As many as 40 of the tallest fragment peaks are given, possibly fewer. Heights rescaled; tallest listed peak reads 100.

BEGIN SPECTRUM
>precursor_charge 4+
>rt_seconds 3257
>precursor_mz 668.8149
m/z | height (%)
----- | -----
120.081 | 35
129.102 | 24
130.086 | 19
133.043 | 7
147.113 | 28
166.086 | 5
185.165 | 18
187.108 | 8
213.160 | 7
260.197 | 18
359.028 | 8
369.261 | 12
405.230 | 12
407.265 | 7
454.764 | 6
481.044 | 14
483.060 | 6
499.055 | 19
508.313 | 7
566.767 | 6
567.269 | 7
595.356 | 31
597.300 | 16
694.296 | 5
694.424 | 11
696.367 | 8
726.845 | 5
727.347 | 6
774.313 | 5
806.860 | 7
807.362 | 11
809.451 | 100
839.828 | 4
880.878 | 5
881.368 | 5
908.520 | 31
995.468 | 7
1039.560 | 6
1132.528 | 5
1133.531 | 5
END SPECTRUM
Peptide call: unassigned

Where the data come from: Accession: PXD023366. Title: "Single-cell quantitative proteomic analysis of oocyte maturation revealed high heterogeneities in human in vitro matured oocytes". The specimen is from Homo sapiens. The sample: material: oocyte (single cell); time: metaphase II; treatment: in vitro maturation. Digest: trypsin. These are HCD spectra acquired on Q Exactive HF.